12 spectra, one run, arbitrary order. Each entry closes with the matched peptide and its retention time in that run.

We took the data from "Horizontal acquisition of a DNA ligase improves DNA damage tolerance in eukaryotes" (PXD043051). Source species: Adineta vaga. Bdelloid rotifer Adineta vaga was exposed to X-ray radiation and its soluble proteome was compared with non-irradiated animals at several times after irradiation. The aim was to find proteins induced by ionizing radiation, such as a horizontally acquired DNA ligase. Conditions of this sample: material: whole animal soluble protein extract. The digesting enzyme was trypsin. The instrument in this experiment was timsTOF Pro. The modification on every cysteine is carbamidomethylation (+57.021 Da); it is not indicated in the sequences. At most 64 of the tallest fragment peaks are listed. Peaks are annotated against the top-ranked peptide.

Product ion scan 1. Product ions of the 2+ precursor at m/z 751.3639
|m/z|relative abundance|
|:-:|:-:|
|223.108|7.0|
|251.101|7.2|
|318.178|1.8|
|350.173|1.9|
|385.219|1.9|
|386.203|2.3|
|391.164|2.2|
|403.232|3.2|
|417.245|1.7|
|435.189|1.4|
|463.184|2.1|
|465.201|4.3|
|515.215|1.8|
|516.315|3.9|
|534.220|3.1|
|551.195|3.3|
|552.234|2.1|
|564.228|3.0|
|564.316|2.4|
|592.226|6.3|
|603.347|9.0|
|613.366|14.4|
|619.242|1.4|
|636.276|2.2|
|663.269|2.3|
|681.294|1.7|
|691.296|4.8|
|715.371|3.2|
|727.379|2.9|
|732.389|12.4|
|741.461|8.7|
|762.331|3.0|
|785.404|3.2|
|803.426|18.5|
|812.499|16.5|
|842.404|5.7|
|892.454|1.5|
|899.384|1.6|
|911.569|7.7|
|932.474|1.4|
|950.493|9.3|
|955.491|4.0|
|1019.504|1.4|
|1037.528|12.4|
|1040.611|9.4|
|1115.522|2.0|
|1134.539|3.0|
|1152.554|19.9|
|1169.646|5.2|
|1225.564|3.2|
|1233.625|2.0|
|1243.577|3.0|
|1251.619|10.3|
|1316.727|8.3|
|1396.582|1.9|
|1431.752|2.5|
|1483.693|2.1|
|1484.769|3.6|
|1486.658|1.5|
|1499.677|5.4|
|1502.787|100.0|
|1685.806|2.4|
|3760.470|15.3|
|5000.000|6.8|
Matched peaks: 403.23 y(3); 516.32 y(4); 603.35 y(5); 732.39 y(6); 803.43 y(7); 950.49 y(8); 1037.53 y(9); 1152.55 y(10); 1251.62 y(11); 251.10 b(2); 350.17 b(3); 465.20 b(4); 552.23 b(5); 899.38 b(8); 385.22 y(3)-H2O; 386.20 y(3)-NH3; 715.37 y(6)-NH3; 785.40 y(7)-H2O; 932.47 y(8)-H2O; 1019.50 y(9)-H2O; 1134.54 y(10)-H2O; 1233.63 y(11)-H2O; 534.22 b(5)-H2O; 681.29 b(6)-H2O; 223.11 a(2); 435.19 int. SFAE
Peptide call: SYVDSFAESLQQK
Assignment confidence: firm, 99%
Probably mixed in: ADFEEVAKPLLDR, charge 2, m/z 751.90; its peaks: 463.18 b(4); 592.23 b(5); 613.37 y(5); 691.30 b(6); 741.46 y(6); 762.33 b(7); 812.50 y(7); 911.57 y(8); 1040.61 y(9); 1169.65 y(10); 1316.73 y(11); 1431.75 y(12)
RT: 58.8 min

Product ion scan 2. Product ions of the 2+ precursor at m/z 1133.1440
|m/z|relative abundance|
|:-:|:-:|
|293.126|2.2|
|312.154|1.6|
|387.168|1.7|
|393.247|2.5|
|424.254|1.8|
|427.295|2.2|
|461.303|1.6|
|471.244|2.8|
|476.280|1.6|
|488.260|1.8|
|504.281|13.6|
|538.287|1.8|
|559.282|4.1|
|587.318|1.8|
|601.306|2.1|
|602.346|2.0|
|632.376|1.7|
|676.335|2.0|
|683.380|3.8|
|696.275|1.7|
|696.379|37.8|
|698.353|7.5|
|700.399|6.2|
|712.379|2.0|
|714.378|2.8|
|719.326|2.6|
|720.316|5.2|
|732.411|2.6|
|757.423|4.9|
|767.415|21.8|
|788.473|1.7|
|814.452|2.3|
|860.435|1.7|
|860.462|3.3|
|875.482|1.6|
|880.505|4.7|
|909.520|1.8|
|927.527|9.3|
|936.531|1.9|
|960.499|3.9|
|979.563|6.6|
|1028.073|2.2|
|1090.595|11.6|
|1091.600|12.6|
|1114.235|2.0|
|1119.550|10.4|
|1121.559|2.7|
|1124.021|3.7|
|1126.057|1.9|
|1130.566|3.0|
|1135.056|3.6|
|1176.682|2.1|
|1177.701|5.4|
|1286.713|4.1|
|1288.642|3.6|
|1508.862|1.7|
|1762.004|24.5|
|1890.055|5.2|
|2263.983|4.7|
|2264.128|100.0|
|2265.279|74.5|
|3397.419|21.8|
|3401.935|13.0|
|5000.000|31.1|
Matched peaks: 696.38 y(6); 767.42 y(7); 880.51 y(8); 979.56 y(9); 1508.86 y(14); 1762.00 y(17); 1890.06 y(18); 504.28 b(4); 700.40 b(6); 757.42 b(7); 814.45 b(8); 927.53 b(9); 1090.60 b(10); 1286.71 b(12); 683.38 b(6)-NH3; 909.52 b(9)-H2O; 2265.28 p; 424.25 int. PVGGL; 587.32 int. PVGGLY; 1091.60 b(10) 13C
Peptide call: VLYQPVGGLYPVVIAPPNVNR
Assignment confidence: firm, 99%
RT: 82.8 min

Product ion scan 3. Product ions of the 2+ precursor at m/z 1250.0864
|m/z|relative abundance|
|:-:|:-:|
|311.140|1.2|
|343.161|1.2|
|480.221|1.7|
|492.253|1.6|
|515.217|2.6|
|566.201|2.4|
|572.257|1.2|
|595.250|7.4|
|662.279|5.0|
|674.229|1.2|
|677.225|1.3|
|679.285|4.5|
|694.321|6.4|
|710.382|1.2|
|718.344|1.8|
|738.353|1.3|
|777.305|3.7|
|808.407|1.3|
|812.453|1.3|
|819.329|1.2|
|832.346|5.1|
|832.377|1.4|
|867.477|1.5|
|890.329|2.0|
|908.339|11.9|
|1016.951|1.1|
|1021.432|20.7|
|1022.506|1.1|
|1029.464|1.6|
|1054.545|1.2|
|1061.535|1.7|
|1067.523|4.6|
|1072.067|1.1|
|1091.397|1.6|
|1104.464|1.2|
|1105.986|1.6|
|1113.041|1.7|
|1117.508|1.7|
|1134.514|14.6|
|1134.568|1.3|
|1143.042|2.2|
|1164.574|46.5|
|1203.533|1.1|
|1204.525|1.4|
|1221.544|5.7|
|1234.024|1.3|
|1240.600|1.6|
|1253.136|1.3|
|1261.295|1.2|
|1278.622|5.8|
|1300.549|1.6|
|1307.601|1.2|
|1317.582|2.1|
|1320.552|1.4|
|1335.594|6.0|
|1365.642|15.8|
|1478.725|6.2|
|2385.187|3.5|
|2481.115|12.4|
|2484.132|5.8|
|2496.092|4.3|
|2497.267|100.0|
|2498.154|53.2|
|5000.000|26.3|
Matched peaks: 480.22 y(4); 595.25 y(5); 694.32 y(6); 1067.52 y(9); 1164.57 y(10); 1278.62 y(11); 1365.64 y(12); 1478.73 y(13); 1143.04 y(20)++; 343.16 b(3); 515.22 b(5); 662.28 b(6); 777.31 b(7); 908.34 b(8); 1021.43 b(9); 1134.51 b(10); 1221.54 b(11); 1335.59 b(12); 890.33 b(8)-H2O; 1203.53 b(11)-H2O; 1204.53 b(11)-NH3; 1317.58 b(12)-H2O; 1307.60 a(12)
Peptide call: DVQGDFDMIISNPPYLVDSSMR
Assignment confidence: firm, 99%
RT: 94.6 min

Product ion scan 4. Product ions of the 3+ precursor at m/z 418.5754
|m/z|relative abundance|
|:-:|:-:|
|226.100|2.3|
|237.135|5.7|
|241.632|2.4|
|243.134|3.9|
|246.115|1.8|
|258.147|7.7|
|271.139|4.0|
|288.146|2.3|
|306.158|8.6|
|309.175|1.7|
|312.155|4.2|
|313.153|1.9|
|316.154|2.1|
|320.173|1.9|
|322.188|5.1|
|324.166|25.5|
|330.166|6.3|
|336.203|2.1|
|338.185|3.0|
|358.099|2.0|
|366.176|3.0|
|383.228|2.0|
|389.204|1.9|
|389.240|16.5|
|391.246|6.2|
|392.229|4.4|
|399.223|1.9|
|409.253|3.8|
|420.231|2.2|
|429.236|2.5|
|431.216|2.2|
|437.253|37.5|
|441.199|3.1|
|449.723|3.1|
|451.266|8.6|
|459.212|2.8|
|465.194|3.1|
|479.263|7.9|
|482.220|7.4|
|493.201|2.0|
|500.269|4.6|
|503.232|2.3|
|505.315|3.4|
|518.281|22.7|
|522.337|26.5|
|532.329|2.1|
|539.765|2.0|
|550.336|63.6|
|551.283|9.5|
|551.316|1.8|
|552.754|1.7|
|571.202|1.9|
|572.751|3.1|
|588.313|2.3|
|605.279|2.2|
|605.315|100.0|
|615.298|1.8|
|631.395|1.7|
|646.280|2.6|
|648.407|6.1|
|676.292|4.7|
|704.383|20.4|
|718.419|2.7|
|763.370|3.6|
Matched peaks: 389.24 y(3); 518.28 y(4); 605.32 y(5); 704.38 y(6); 237.14 b(2); 324.17 b(3); 437.25 b(4); 550.34 b(5); 258.15 y(2)-H2O; 500.27 y(4)-H2O; 306.16 b(3)-H2O; 532.33 b(5)-H2O; 631.40 b(6)-H2O; 718.42 b(7)-H2O; 409.25 a(4); 522.34 a(5); 243.13 int. EL; 312.16 int. SEL-H2O; 320.17 int. HSL-H2O; 330.17 int. SEL; 338.19 int. HSL; 429.24 int. LVSE; 451.27 int. HSLL; 459.21 int. SELE
Peptide call: VHSLLVSELEK
Assignment confidence: firm, 99%
RT: 38.3 min

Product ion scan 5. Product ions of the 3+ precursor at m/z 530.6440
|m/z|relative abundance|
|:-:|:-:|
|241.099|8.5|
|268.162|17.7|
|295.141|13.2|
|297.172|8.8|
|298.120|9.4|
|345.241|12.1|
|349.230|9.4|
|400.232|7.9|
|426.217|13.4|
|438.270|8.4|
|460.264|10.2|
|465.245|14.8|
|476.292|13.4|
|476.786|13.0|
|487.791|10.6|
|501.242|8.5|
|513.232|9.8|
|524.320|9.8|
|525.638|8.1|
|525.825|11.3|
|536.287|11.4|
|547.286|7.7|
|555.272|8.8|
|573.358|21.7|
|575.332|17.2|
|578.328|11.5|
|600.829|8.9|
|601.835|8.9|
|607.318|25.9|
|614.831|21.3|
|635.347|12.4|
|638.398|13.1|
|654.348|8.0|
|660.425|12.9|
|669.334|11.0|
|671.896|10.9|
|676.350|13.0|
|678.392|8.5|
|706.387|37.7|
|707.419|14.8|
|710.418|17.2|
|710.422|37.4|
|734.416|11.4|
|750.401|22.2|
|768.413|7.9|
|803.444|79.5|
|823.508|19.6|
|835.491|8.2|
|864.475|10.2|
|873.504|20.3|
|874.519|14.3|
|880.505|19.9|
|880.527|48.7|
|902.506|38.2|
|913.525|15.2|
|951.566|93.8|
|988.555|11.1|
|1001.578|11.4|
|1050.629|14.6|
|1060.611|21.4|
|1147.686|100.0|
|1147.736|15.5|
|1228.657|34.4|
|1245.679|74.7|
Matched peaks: 573.36 y(5); 710.42 y(6); 823.51 y(7); 880.53 y(8); 951.57 y(9); 476.29 y(9)++; 1050.63 y(10); 525.83 y(10)++; 1147.69 y(11); 638.40 y(12)++; 880.51 b(9); 1245.68 b(12); 426.22 b(4)-NH3; 750.40 b(8)-NH3; 1228.66 b(12)-NH3; 614.83 b(12)-NH3++; 438.27 int. PVAGL; 465.25 int. HLDV; 575.33 int. PVAGLH
Peptide call: WAGKPVAGLHLDVVK
Assignment confidence: firm, 99%
RT: 44.3 min

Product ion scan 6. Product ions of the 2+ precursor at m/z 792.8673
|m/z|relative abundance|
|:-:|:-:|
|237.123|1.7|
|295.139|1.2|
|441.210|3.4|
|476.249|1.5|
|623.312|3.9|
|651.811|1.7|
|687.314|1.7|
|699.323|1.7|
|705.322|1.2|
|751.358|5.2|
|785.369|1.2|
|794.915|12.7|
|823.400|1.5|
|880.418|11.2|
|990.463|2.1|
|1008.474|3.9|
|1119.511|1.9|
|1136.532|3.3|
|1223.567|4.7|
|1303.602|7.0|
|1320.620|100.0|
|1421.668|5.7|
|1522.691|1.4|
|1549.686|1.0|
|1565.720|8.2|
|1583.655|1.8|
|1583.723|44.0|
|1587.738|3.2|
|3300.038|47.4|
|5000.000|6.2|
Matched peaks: 476.25 y(5); 623.31 y(6); 823.40 y(8); 880.42 y(9); 1008.47 y(10); 1136.53 y(11); 1223.57 y(12); 1320.62 y(13); 1421.67 y(14); 705.32 b(6); 990.46 y(10)-H2O; 1119.51 y(11)-NH3; 1303.60 y(13)-NH3; 651.81 y(13)-H2O++; 687.31 b(6)-H2O; 237.12 a(2); 441.21 int. PSQQ
Peptide call: YTPSQQGAEFNSGAK
Assignment confidence: firm, 99%
RT: 22.1 min

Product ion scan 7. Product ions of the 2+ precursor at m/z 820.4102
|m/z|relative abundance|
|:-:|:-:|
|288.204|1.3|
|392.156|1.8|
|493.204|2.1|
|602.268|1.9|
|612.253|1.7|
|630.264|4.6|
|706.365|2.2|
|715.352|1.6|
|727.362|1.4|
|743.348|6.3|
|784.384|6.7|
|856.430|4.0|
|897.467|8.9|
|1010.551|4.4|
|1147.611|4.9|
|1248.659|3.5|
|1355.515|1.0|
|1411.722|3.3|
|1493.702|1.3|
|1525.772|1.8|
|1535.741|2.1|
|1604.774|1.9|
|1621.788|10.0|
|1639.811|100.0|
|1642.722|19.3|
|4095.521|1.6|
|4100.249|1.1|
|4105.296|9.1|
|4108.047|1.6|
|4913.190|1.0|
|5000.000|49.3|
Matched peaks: 727.36 y(7); 784.38 y(8); 897.47 y(9); 1010.55 y(10); 1147.61 y(11); 1248.66 y(12); 1411.72 y(13); 706.37 y(13)++; 1525.77 y(14); 392.16 b(3); 493.20 b(4); 630.26 b(5); 743.35 b(6); 856.43 b(7); 1493.70 b(14); 612.25 b(5)-H2O; 602.27 a(5); 715.35 a(6); 1639.81 p
Peptide call: NNYTHILGGSSTFTK
Assignment confidence: firm, 99%
RT: 37.2 min

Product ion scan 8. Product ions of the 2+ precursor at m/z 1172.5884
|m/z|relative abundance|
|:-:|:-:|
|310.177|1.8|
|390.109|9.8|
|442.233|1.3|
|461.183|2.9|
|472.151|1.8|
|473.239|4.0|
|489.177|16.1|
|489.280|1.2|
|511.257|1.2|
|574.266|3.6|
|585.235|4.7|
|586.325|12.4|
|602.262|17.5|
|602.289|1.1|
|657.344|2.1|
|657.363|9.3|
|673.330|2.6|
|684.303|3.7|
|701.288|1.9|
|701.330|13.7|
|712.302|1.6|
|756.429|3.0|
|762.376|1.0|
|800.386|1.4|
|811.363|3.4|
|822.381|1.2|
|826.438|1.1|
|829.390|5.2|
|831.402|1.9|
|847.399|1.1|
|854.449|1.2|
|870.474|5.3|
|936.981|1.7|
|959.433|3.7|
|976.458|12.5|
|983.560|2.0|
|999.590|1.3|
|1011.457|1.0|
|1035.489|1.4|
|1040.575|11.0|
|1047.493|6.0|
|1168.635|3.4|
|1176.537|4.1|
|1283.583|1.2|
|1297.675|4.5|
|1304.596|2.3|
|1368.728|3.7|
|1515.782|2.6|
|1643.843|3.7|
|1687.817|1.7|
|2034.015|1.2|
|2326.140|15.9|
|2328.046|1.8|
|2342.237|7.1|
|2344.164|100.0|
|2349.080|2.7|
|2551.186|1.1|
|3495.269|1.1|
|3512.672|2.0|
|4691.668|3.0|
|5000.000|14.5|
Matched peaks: 310.18 y(2); 473.24 y(3); 586.33 y(4); 657.36 y(5); 756.43 y(6); 870.47 y(7); 983.56 y(8); 1040.58 y(9); 1168.64 y(10); 1297.68 y(11); 1368.73 y(12); 1515.78 y(13); 1643.84 y(14); 390.11 b(3); 489.18 b(4); 602.26 b(5); 701.33 b(6); 829.39 b(7); 976.46 b(8); 1047.49 b(9); 1176.54 b(10); 1304.60 b(11); 1687.82 b(15); 472.15 b(4)-NH3; 585.24 b(5)-NH3; 684.30 b(6)-NH3; 959.43 b(8)-NH3; 461.18 a(4); 574.27 a(5); 673.33 a(6); 2344.16 p; 442.23 int. NDVI; 511.26 int. ALYY
Peptide call: CNDVIVQFAEQGLNVALYYK
Assignment confidence: firm, 99%
RT: 96.3 min

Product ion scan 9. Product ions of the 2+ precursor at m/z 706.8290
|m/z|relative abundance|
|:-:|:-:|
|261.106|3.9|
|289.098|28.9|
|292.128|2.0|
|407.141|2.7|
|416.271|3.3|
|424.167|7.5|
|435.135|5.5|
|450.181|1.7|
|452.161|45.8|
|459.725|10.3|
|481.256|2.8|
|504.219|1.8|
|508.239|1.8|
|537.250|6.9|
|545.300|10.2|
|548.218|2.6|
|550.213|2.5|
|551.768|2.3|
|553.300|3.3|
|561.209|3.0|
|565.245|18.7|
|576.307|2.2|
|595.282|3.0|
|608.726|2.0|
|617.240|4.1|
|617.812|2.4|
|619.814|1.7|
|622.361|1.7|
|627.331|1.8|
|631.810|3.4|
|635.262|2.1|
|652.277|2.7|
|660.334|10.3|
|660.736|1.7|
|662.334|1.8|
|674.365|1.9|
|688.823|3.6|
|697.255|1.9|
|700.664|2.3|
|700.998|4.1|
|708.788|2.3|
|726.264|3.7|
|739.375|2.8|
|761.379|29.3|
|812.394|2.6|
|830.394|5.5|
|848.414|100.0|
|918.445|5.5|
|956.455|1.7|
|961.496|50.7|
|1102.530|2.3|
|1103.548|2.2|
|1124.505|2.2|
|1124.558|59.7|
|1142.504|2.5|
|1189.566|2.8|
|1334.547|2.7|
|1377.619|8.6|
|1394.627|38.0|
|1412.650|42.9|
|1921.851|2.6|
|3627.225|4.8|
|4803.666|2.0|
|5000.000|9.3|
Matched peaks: 545.30 y(4); 660.33 y(5); 761.38 y(6); 848.41 y(7); 961.50 y(8); 481.26 y(8)++; 1124.56 y(9); 289.10 b(2); 452.16 b(3); 565.25 b(4); 652.28 b(5); 830.39 y(7)-H2O; 617.81 y(10)-H2O++; 435.14 b(3)-NH3; 548.22 b(4)-NH3; 424.17 a(3); 537.25 a(4); 1412.65 p; 292.13 int. QY
Peptide call: CQYISTDEQIR
Assignment confidence: firm, 99%
RT: 32.5 min

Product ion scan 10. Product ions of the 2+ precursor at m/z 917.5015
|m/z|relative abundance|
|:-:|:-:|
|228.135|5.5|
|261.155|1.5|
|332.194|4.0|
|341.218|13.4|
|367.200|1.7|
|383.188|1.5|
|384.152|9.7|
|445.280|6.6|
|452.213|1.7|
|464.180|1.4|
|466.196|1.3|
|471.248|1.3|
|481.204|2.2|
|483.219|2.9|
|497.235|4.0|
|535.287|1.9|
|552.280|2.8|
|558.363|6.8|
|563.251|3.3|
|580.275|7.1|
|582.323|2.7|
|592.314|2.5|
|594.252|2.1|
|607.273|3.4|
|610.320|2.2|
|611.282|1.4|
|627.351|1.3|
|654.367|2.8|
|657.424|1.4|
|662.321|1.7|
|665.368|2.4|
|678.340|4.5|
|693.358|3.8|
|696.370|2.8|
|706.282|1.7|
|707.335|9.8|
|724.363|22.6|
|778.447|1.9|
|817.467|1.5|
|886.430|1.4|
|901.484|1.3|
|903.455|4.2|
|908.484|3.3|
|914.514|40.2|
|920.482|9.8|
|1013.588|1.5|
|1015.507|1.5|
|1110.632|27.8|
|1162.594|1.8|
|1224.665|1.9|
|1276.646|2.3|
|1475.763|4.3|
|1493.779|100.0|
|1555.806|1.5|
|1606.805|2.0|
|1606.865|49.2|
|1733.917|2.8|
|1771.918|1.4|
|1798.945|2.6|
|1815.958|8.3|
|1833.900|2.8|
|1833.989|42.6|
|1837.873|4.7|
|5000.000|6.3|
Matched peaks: 261.16 y(2); 332.19 y(3); 445.28 y(4); 558.36 y(5); 657.42 y(6); 817.47 y(7); 914.51 y(8); 1013.59 y(9); 1110.63 y(10); 1224.67 y(11); 1493.78 y(14); 1606.87 y(15); 228.14 b(2); 341.22 b(3); 610.32 b(6); 724.36 b(7); 920.48 b(9); 1276.65 b(12); 1475.76 y(14)-H2O; 535.29 b(5)-H2O; 592.31 b(6)-H2O; 707.34 b(7)-NH3; 903.46 b(9)-NH3; 582.32 a(6); 696.37 a(7); 908.48 p-H2O++; 1833.99 p; 384.15 int. PDGN; 481.20 int. PDGNP; 580.28 int. PDGNPV; 654.37 int. PCVLLA
Peptide call: VQLPDGNPVPCVLLANK
Assignment confidence: firm, 99%
RT: 71.9 min

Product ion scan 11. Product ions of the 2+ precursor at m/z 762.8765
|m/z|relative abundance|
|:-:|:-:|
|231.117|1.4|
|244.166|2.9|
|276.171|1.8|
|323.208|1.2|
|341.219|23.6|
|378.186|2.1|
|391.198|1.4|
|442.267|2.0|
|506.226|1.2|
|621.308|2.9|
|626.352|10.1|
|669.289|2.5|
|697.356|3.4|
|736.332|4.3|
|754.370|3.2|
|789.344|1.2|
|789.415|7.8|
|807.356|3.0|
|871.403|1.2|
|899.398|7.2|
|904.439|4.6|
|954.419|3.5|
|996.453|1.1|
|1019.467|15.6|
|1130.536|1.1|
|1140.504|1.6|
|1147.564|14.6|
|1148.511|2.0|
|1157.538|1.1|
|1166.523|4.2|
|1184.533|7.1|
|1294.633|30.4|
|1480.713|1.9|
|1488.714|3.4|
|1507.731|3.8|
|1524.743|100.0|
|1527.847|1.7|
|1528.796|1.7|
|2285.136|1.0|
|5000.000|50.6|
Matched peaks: 244.17 y(2); 341.22 y(3); 442.27 y(4); 626.35 y(6); 789.42 y(7); 904.44 y(8); 1019.47 y(9); 1147.56 y(10); 1294.63 y(11); 697.36 y(12)++; 231.12 b(2); 378.19 b(3); 621.31 b(5); 736.33 b(6); 899.40 b(7); 996.45 b(8); 1184.53 b(10); 323.21 y(3)-H2O; 1130.54 y(10)-NH3; 1166.52 b(10)-H2O; 871.40 a(7); 1524.74 p; 276.17 int. FK; 391.20 int. FKD; 506.23 int. FKDD
Peptide call: MVFKDDYPSTPPK
Assignment confidence: firm, 99%
RT: 34.5 min

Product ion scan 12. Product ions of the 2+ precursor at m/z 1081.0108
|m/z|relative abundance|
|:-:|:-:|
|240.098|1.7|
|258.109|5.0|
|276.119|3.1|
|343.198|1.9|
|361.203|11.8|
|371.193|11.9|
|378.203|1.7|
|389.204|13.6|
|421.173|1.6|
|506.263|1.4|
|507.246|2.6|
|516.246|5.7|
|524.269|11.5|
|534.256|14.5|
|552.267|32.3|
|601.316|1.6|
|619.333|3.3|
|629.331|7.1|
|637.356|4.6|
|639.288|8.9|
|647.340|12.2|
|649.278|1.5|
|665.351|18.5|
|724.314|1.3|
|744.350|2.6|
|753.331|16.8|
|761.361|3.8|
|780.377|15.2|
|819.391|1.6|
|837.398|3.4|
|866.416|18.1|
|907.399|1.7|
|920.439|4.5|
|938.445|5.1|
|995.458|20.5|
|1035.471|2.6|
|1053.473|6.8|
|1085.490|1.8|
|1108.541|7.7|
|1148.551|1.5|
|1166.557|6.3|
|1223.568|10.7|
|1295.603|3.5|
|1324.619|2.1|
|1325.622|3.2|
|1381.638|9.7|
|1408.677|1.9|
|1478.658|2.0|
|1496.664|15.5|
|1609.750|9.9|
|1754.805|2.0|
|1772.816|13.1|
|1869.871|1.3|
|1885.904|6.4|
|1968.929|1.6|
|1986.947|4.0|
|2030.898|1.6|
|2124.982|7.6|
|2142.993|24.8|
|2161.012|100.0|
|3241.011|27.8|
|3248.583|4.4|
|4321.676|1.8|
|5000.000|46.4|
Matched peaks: 639.29 y(4); 753.33 y(5); 866.42 y(6); 995.46 y(7); 1108.54 y(8); 1223.57 y(9); 1324.62 y(10); 1381.64 y(11); 1496.66 y(12); 1609.75 y(13); 1772.82 y(14); 1885.90 y(15); 1986.95 y(16); 276.12 b(3); 389.20 b(4); 552.27 b(5); 665.35 b(6); 780.38 b(7); 837.40 b(8); 938.45 b(9); 1053.47 b(10); 1166.56 b(11); 1295.60 b(12); 1408.68 b(13); 1478.66 y(12)-H2O; 1754.81 y(14)-H2O; 1968.93 y(16)-H2O; 258.11 b(3)-H2O; 371.19 b(4)-H2O; 534.26 b(5)-H2O; 647.34 b(6)-H2O; 819.39 b(8)-H2O; 920.44 b(9)-H2O; 1035.47 b(10)-H2O; 1148.55 b(11)-H2O; 524.27 a(5); 637.36 a(6); 2161.01 p; 378.20 int. TIY; 1325.62 y(10) 13C
Peptide call: SSTIYIDGTDIELNDYWR
Assignment confidence: firm, 99%
RT: 83.1 min